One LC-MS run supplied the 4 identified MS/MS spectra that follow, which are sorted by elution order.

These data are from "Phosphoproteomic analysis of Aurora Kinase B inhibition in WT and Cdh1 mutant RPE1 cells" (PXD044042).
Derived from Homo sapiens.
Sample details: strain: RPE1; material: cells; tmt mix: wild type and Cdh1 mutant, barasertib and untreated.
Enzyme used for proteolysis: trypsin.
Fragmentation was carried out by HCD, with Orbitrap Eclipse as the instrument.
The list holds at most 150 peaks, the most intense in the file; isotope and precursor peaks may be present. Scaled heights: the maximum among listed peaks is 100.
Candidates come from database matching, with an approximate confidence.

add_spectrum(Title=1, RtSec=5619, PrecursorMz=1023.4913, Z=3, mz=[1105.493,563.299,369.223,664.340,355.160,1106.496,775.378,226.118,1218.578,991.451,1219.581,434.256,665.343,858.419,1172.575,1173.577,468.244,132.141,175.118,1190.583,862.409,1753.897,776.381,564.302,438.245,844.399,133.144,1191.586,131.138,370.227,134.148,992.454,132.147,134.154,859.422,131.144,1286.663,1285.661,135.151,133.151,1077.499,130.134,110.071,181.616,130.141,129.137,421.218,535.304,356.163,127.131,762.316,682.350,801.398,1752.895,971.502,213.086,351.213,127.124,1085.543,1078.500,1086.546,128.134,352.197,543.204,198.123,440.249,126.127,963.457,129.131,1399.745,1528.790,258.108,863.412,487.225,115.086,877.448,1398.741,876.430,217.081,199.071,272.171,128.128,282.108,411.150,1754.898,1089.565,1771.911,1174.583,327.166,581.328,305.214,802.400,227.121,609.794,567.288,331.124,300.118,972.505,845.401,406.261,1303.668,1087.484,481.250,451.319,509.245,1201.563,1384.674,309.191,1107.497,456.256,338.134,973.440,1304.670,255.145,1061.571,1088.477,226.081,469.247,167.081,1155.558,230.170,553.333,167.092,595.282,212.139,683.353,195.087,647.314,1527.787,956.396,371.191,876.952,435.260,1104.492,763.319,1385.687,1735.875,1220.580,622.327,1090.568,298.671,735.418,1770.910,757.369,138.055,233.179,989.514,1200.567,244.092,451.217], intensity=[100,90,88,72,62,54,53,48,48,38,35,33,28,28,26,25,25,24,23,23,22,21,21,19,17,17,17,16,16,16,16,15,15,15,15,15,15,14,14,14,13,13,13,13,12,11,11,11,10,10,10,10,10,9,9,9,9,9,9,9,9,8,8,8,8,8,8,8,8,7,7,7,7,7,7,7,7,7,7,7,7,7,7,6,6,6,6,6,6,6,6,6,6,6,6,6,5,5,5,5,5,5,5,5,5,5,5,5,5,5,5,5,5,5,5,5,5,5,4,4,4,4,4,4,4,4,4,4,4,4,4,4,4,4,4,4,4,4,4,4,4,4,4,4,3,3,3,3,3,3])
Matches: {"[+304.2071]-EEPDSENIPQELLSNLGHPES[+79.9663]PPR": "firm"}
Chemical formula: C122[13C]7H204N33[15N]2O49P | Calculated mass: 3067.4460 Da | Explained intensity: 87% | Bonds covered: 12 of 23 | Observed mass: 3067.452 Da
Fragment matches: 110.07 = H immonium, 126.13 = reporter, 127.12 = reporter, 127.13 = reporter, 128.13 = reporter, 128.13 = reporter, 129.13 = reporter, 129.14 = reporter, 130.13 = reporter, 130.14 = reporter, 131.14 = reporter, 131.14 = reporter, 132.14 = reporter, 132.15 = reporter, 133.14 = reporter, 133.15 = reporter, 134.15 = reporter, 134.15 = reporter, 135.15 = reporter, 167.09 = int. GH-CO, 175.12 = y1, 195.09 = int. GH, 198.12 = int. PQ-CO, 199.07 = int. SE-H2O, 213.09 = int. PD, 217.08 = int. SE, 226.08 = int. EN-H2O, 226.12 = int. PQ, 227.12 = int. PQ M+1, 244.09 = int. EN, 255.15 = y2-NH3, 258.11 = int. QE, 272.17 = y2, 282.11 = int. PDS-H2O, 300.12 = int. PDS, 305.21 = cleaved tag, 331.12 = int. SEN, 351.21 = y3-H2O, 352.20 = y3-NH3, 355.16 = int. PQE, 356.16 = int. PQE M+1, 369.22 = y3, 370.23 = y3 M+1, 371.19 = int. QEL, 406.26 = a1, 434.26 = b1, 435.26 = b1 M+1, 438.25 = y4-H3PO4, 468.24 = int. IPQE, 469.25 = int. IPQE M+1, 535.30 = a2, 543.20 = int. PDSEN, 563.30 = b2, 564.30 = b2 M+1, 567.29 = y5-H3PO4, 581.33 = int. PQELL, 664.34 = y6-H3PO4, 665.34 = y6-H3PO4 M+1, 757.37 = b4-H2O, 762.32 = y6, 763.32 = y6 M+1, 775.38 = b4, 776.38 = b4 M+1, 801.40 = y7-H3PO4, 802.40 = y7-H3PO4 M+1, 844.40 = b5-H2O, 845.40 = b5-H2O M+1, 858.42 = y8-H3PO4, 859.42 = y8-H3PO4 M+1, 862.41 = b5, 863.41 = b5 M+1, 876.95 = y16-H3PO4++, 877.45 = y16-H3PO4++ M+1, 956.40 = y8, 963.46 = a6, 971.50 = y9-H3PO4, 972.51 = y9-H3PO4 M+1, 973.44 = b6-H2O, 991.45 = b6, 992.45 = b6 M+1, 1077.50 = a7, 1078.50 = a7 M+1, 1085.54 = y10-H3PO4, 1086.55 = y10-H3PO4 M+1, 1087.48 = b7-H2O, 1105.49 = b7, 1106.50 = b7 M+1, 1107.50 = b7 M+2, 1172.58 = y11-H3PO4, 1173.58 = y11-H3PO4 M+1, 1174.58 = y11-H3PO4 M+2, 1190.58 = a8, 1191.59 = a8 M+1, 1200.57 = b8-H2O, 1201.56 = b8-H2O M+1, 1218.58 = b8, 1219.58 = b8 M+1, 1220.58 = b8 M+2, 1285.66 = y12-H3PO4, 1286.66 = y12-H3PO4 M+1, 1398.74 = y13-H3PO4, 1399.75 = y13-H3PO4 M+1, 1527.79 = y14-H3PO4, 1752.90 = y16-H3PO4

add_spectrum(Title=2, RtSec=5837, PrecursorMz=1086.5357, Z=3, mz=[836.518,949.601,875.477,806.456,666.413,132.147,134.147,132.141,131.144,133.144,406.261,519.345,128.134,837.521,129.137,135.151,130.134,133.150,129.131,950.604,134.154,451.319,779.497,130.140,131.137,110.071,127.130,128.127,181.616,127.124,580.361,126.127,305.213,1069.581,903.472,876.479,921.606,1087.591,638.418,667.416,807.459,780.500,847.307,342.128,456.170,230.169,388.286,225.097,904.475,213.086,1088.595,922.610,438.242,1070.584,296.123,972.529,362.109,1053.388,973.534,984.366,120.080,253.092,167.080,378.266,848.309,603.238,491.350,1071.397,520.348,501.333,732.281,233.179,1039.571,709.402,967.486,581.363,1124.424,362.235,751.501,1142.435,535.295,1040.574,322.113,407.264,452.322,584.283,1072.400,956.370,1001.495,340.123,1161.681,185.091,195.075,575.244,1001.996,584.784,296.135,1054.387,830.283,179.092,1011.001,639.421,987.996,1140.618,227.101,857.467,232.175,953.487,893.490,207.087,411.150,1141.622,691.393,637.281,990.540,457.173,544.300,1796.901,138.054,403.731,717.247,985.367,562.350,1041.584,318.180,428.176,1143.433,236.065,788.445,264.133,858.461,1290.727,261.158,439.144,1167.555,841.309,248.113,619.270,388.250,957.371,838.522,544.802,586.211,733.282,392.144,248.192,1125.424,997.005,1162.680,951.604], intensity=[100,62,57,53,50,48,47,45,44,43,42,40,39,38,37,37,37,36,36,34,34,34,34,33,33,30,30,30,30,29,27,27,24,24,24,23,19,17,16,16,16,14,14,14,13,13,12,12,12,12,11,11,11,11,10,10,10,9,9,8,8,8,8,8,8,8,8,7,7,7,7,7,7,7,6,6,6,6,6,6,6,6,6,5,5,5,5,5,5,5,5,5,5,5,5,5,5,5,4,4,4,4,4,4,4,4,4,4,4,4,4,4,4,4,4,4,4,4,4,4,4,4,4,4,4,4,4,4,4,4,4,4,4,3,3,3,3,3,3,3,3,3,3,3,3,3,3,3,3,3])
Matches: {"[+304.2071]-TLFLGIPDENFEDHSAPPS[+79.9663]PEEK[+304.2071]": "firm"}
Chemical formula: C131[13C]14H220N29[15N]4O49P | Calculated mass: 3256.5826 Da | Explained intensity: 82% | Bonds covered: 13 of 22 | Observed mass: 3256.585 Da
Fragment matches: 110.07 = H immonium, 120.08 = F immonium, 126.13 = reporter, 127.12 = reporter, 127.13 = reporter, 128.13 = reporter, 128.13 = reporter, 129.13 = reporter, 129.14 = reporter, 130.13 = reporter, 130.14 = reporter, 131.14 = reporter, 131.14 = reporter, 132.14 = reporter, 132.15 = reporter, 133.14 = reporter, 133.15 = reporter, 134.15 = reporter, 134.15 = reporter, 135.15 = reporter, 185.09 = int. PD-CO, 207.09 = int. HS-H2O, 213.09 = int. PD, 225.10 = int. HS, 227.10 = int. PE, 253.09 = int. DH, 261.16 = int. LF, 296.14 = int. HSA, 305.21 = cleaved tag, 318.18 = int. FLG, 322.11 = int. DHS-H2O, 340.12 = int. DHS, 342.13 = int. PDE, 362.11 = int. PPS[+79.9663], 378.27 = a1, 392.14 = int. FED, 403.73 = y4++, 406.26 = b1, 407.26 = b1 M+1, 438.24 = y5-H3PO4++, 451.32 = y1, 452.32 = y1 M+1, 456.17 = int. PDEN, 457.17 = int. PDEN M+1, 491.35 = a2, 501.33 = b2-H2O, 519.35 = b2, 520.35 = b2 M+1, 535.30 = y7-H3PO4++, 562.35 = y2-H2O, 580.36 = y2, 581.36 = y2 M+1, 584.28 = y7++, 584.78 = y7++ M+1, 603.24 = int. PDENF, 638.42 = a3, 639.42 = a3 M+1, 666.41 = b3, 667.42 = b3 M+1, 691.39 = y3-H2O, 709.40 = y3, 717.25 = int. PPS[+79.9663]PEE, 732.28 = int. PDENFE, 733.28 = int. PDENFE M+1, 751.50 = a4, 779.50 = b4, 780.50 = b4 M+1, 788.45 = y4-H2O, 806.46 = y4, 807.46 = y4 M+1, 836.52 = b5, 837.52 = b5 M+1, 838.52 = b5 M+2, 875.48 = y5-H3PO4, 876.48 = y5-H3PO4 M+1, 921.61 = a6, 922.61 = a6 M+1, 949.60 = b6, 950.60 = b6 M+1, 951.60 = b6 M+2, 972.53 = y6-H3PO4, 973.53 = y6-H3PO4 M+1, 1001.50 = b15-H2O++, 1002.00 = b15-H2O++ M+1, 1069.58 = y7-H3PO4, 1070.58 = y7-H3PO4 M+1, 1140.62 = y8-H3PO4, 1141.62 = y8-H3PO4 M+1, 1161.68 = b8, 1162.68 = b8 M+1, 1167.56 = y7, 1290.73 = b9

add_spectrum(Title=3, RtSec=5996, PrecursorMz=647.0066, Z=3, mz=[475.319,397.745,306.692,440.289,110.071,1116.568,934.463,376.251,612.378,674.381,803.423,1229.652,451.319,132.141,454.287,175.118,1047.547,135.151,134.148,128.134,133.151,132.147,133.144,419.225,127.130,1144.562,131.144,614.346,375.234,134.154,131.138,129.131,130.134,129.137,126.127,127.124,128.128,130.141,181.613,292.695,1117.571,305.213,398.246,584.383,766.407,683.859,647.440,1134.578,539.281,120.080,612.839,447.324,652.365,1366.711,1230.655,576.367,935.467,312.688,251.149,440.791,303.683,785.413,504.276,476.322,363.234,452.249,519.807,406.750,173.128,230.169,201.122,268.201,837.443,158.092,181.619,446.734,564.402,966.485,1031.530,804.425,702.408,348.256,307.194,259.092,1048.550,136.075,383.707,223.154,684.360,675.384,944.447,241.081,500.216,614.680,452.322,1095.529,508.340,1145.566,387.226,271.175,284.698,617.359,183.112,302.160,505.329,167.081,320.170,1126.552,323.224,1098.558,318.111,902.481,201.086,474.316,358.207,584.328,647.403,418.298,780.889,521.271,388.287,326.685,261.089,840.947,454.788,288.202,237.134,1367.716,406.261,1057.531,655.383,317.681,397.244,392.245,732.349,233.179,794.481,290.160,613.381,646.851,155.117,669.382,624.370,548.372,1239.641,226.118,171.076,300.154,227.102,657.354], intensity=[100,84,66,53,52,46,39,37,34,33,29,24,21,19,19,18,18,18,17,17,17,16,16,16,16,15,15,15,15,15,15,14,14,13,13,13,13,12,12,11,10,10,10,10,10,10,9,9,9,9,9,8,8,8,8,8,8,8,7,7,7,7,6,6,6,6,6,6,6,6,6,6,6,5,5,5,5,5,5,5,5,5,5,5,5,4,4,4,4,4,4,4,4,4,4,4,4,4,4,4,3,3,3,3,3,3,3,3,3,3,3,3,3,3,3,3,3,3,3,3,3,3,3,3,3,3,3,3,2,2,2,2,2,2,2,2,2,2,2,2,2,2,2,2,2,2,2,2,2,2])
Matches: {"[+304.2071]-AVHIS[+79.9663]IMEGLESLR": "firm"}
Chemical formula: C75[13C]7H141N20[15N]2O27PS | Calculated mass: 1937.9970 Da | Explained intensity: 74% | Bonds covered: 13 of 13 | Observed mass: 1937.998 Da
Fragment matches: 110.07 = H immonium, 126.13 = reporter, 127.12 = reporter, 127.13 = reporter, 128.13 = reporter, 128.13 = reporter, 129.13 = reporter, 129.14 = reporter, 130.13 = reporter, 130.14 = reporter, 131.14 = reporter, 131.14 = reporter, 132.14 = reporter, 132.15 = reporter, 133.14 = reporter, 133.15 = reporter, 134.15 = reporter, 134.15 = reporter, 135.15 = reporter, 158.09 = y1-NH3, 173.13 = int. SL-CO, 175.12 = y1, 183.11 = int. SL-H2O, 201.12 = int. SL, 223.15 = int. HI-CO, 237.13 = int. VH, 251.15 = int. HI, 261.09 = int. ME, 271.18 = y2-NH3, 288.20 = y2, 300.15 = int. EGL, 305.21 = cleaved tag, 306.69 = b3++, 307.19 = b3++ M+1, 318.11 = int. MEG, 348.26 = a1, 358.21 = y3-NH3, 363.23 = b4++, 375.23 = y3, 376.25 = b1, 397.75 = b5-H3PO4++, 398.25 = b5-H3PO4++ M+1, 446.73 = b5++, 447.32 = a2, 454.29 = b6-H3PO4++, 454.79 = b6-H3PO4++ M+1, 475.32 = b2, 476.32 = b2 M+1, 504.28 = y4, 519.81 = b7-H3PO4++, 584.33 = b8-H3PO4++, 584.38 = a3, 612.38 = b3, 612.84 = b9-H3PO4++, 613.38 = b3 M+1, 614.35 = precursor-H3PO4+++, 614.68 = precursor-H3PO4+++ M+1, 617.36 = y5, 657.35 = y6-NH3, 669.38 = b10-H3PO4++, 674.38 = y6, 675.38 = y6 M+1, 683.86 = y12-H3PO4++, 684.36 = y12-H3PO4++ M+1, 785.41 = y7-H2O, 794.48 = b5-H3PO4, 803.42 = y7, 804.43 = y7 M+1, 934.46 = y8, 935.47 = y8 M+1, 1047.55 = y9, 1048.55 = y9 M+1, 1116.57 = y10-H3PO4, 1117.57 = y10-H3PO4 M+1, 1229.65 = y11-H3PO4, 1230.66 = y11-H3PO4 M+1, 1366.71 = y12-H3PO4, 1367.72 = y12-H3PO4 M+1

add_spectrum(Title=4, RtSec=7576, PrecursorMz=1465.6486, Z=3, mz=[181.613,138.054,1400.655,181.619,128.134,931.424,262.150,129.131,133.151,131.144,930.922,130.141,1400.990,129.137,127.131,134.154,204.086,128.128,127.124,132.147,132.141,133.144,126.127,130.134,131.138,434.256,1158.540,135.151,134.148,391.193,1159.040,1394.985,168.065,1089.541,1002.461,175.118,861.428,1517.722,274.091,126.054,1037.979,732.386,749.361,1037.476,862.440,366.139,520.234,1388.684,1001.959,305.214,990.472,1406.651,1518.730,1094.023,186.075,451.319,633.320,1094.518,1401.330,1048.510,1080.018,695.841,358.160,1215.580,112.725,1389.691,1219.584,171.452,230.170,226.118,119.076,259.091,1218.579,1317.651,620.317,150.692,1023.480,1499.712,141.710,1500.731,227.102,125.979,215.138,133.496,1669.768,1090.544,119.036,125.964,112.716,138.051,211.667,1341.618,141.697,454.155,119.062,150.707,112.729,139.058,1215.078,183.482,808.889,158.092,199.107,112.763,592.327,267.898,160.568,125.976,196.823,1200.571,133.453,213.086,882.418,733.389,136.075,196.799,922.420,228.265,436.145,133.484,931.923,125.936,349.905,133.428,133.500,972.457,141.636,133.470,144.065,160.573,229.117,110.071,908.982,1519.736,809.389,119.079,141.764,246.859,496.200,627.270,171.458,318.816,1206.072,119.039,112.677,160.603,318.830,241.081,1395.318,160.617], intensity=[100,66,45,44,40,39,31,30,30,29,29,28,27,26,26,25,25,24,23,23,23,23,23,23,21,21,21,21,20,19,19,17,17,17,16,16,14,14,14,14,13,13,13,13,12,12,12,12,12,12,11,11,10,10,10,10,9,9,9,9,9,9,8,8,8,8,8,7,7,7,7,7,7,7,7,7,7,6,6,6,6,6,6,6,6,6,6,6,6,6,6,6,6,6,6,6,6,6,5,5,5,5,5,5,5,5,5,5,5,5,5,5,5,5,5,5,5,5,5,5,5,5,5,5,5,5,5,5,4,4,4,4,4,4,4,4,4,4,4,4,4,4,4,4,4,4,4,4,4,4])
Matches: {"[+304.2071]-EGEELGEGERPEEDAAALELS[+79.9663]S[+79.9663]DEAVEVEEVIEESR": "firm"}
Chemical formula: C169[13C]7H283N43[15N]2O81P2 | Calculated mass: 4393.9060 Da | Explained intensity: 56% | Bonds covered: 25 of 35 | Observed mass: 4393.924 Da
Fragment matches: 126.13 = reporter, 127.12 = reporter, 127.13 = reporter, 128.13 = reporter, 128.13 = reporter, 129.13 = reporter, 129.14 = reporter, 130.13 = reporter, 130.14 = reporter, 131.14 = reporter, 131.14 = reporter, 132.14 = reporter, 132.15 = reporter, 133.14 = reporter, 133.15 = reporter, 134.15 = reporter, 134.15 = reporter, 135.15 = reporter, 158.09 = y1-NH3, 175.12 = y1, 262.15 = y2, 305.21 = cleaved tag, 358.16 = int. EVE, 391.19 = y3, 434.26 = b1, 520.23 = y4, 592.33 = a3, 620.32 = b3, 633.32 = y5, 695.84 = b10++, 732.39 = y6, 733.39 = y6 M+1, 749.36 = b4, 808.89 = b12++, 809.39 = b12++ M+1, 861.43 = y7, 930.92 = b14++, 931.42 = b14++ M+1, 931.92 = b14++ M+2, 972.46 = y8-H2O, 990.47 = y8, 1001.96 = b16++, 1002.46 = b16++ M+1, 1037.48 = b17++, 1037.98 = b17++ M+1, 1048.51 = b7, 1089.54 = y9, 1090.54 = y9 M+1, 1094.02 = b18++, 1094.52 = b18++ M+1, 1158.54 = b19++, 1159.04 = b19++ M+1, 1200.57 = y10-H2O, 1206.07 = b20-H2O++, 1215.08 = b20++, 1215.58 = b20++ M+1, 1218.58 = y10, 1219.58 = y10 M+1, 1317.65 = y11, 1388.68 = y12, 1389.69 = y12 M+1, 1499.71 = y13-H2O, 1517.72 = y13, 1518.73 = y13 M+1, 1519.74 = y13 M+2